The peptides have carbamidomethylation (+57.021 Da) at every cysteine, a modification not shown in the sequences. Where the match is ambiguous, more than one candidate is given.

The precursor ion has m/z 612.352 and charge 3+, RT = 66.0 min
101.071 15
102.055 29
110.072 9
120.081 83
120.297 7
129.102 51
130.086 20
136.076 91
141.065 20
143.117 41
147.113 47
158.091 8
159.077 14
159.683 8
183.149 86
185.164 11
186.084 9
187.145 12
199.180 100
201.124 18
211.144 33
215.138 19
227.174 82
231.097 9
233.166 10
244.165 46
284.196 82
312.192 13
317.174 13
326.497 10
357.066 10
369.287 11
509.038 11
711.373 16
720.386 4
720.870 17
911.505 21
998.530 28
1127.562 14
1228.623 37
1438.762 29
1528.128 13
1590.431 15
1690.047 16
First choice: ILGIPLTESPDRPLWK - 99%
Mods: none
Chemical formula: C86H139N21O23
Calculated monoisotopic mass: 1834.0353 Da
Explained intensity: 46%
Bonds covered: 8 of 15
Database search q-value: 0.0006
Stretches of unproven order: P5-L6, P10-W15
What each peak is:
199.180	a2
284.196	b3
227.174	b2
129.102	y1-H2O
147.113	y1
1228.623	y10
1438.762	y12
102.055	Imm-E
998.530	y8
911.505	y7
130.086	y1-NH3
711.373	y12-NH3++
1127.562	y9
312.192	int. PLT

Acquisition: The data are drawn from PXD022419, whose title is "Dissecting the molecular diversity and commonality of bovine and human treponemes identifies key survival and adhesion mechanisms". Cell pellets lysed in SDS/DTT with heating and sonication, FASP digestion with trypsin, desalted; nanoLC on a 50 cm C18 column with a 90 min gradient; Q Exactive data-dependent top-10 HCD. Conditions of this sample: material: cell pellet. Proteolytic enzyme: trypsin. Spectra from Q Exactive.